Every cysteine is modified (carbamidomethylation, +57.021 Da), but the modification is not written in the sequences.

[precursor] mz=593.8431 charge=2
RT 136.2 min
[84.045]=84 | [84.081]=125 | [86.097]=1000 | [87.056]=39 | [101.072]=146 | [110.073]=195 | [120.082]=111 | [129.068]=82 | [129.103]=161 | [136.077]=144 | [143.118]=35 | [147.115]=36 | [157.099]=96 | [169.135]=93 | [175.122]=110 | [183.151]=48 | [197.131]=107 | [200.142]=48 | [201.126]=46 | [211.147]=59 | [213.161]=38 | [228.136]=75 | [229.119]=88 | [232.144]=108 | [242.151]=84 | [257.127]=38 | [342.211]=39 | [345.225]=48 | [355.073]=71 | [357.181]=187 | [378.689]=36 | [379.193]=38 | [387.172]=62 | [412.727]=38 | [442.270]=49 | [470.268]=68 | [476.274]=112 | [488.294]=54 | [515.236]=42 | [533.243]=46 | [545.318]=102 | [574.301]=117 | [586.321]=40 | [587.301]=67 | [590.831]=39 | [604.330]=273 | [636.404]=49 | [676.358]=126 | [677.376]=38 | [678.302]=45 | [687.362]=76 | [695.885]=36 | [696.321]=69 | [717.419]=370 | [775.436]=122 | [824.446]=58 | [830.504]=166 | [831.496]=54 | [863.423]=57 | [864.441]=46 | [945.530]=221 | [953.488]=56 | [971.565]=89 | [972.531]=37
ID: GALDILQMLGR, probability 99%
Mods: none
Mass error: +14.9 ppm
Explained intensity: 50%
Bonds covered: 9 of 10
Taxon: Homo sapiens
Order not fixed by the main ion series: G1-A2
Annotation:
[84.045]=84 (Q-NH3 immonium) | [84.081]=125 (?) | [86.097]=1000 (L/I immonium) | [87.056]=39 (?) | [101.072]=146 (a2) | [110.073]=195 (?) | [120.082]=111 (?) | [129.068]=82 (b2) | [129.103]=161 (?) | [136.077]=144 (?) | [143.118]=35 (?) | [147.115]=36 (?) | [157.099]=96 (?) | [169.135]=93 (?) | [175.122]=110 (y1) | [183.151]=48 (?) | [197.131]=107 (?) | [200.142]=48 (?) | [201.126]=46 (?) | [211.147]=59 (?) | [213.161]=38 (?) | [228.136]=75 (?) | [229.119]=88 (?) | [232.144]=108 (y2) | [242.151]=84 (b3) | [257.127]=38 (?) | [342.211]=39 (?) | [345.225]=48 (y3) | [355.073]=71 (?) | [357.181]=187 (b4) | [378.689]=36 (?) | [379.193]=38 (?) | [387.172]=62 (?) | [412.727]=38 (?) | [442.270]=49 (a5) | [470.268]=68 (b5) | [476.274]=112 (y4) | [488.294]=54 (?) | [515.236]=42 (?) | [533.243]=46 (?) | [545.318]=102 (?) | [574.301]=117 (?) | [586.321]=40 (?) | [587.301]=67 (y5-NH3) | [590.831]=39 (?) | [604.330]=273 (y5) | [636.404]=49 (?) | [676.358]=126 (?) | [677.376]=38 (?) | [678.302]=45 (?) | [687.362]=76 (?) | [695.885]=36 (?) | [696.321]=69 (?) | [717.419]=370 (y6) | [775.436]=122 (?) | [824.446]=58 (b8-H2O) | [830.504]=166 (y7) | [831.496]=54 (?) | [863.423]=57 (?) | [864.441]=46 (?) | [945.530]=221 (y8) | [953.488]=56 (?) | [971.565]=89 (?) | [972.531]=37 (?)

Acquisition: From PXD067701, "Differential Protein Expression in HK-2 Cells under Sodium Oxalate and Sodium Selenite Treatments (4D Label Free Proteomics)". The specimen is from Homo sapiens. Human proximal tubular HK-2 cells were exposed to sodium oxalate (with sodium selenite also studied) to investigate oxalate-induced injury and ferroptosis by label-free proteomics. These runs hold untreated HK-2 cells and sodium oxalate-treated cells, three replicates each. Experimental condition: strain: HK-2; material: cells. Protein cleavage by trypsin. Instrument = Q Exactive; fragmentation = HCD.